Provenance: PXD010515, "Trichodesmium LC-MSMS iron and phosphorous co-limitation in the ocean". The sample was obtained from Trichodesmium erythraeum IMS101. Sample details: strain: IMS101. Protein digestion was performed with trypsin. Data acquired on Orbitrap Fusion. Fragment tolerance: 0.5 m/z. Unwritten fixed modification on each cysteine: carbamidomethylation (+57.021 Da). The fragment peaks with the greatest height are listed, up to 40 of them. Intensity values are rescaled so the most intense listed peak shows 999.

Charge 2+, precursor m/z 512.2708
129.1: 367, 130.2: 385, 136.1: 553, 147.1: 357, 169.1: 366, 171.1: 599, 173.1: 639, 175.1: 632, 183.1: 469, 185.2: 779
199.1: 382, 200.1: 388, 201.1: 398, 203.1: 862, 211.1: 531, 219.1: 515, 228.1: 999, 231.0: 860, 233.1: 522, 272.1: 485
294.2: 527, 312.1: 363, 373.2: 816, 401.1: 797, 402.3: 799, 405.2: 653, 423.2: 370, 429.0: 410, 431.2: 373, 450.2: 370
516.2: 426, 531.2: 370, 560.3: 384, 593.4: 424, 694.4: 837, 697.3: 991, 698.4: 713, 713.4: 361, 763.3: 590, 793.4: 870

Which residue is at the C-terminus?
K = lysine.

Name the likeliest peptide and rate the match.
TEVTGIEFK
Estimated probability: 0.99

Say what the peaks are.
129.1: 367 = y(1)-18, 130.2: 385 = ?, 136.1: 553 = ?, 147.1: 357 = y(1), 169.1: 366 = ?, 171.1: 599 = ?, 173.1: 639 = ?, 175.1: 632 = ?, 183.1: 469 = ?, 185.2: 779 = ?
199.1: 382 = ?, 200.1: 388 = ?, 201.1: 398 = ?, 203.1: 862 = a(2), 211.1: 531 = ?, 219.1: 515 = ?, 228.1: 999 = ?, 231.0: 860 = b(2), 233.1: 522 = ?, 272.1: 485 = ?
294.2: 527 = y(2), 312.1: 363 = ?, 373.2: 816 = ?, 401.1: 797 = ?, 402.3: 799 = ?, 405.2: 653 = ?, 423.2: 370 = y(3), 429.0: 410 = ?, 431.2: 373 = b(4), 450.2: 370 = ?
516.2: 426 = ?, 531.2: 370 = ?, 560.3: 384 = ?, 593.4: 424 = y(5), 694.4: 837 = y(6), 697.3: 991 = ?, 698.4: 713 = ?, 713.4: 361 = ?, 763.3: 590 = ?, 793.4: 870 = y(7)

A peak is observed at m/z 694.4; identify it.
m/z 694.4: y(6), the last 6 residues (TGIEFK), charge 1+.

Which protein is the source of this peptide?
Geranylgeranyl reductase (Tery_3777, Q10Y50), residues 113 to 121.

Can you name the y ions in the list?
y1, y2, y3, y5, y6 and y7.

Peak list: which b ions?
b2 and b4.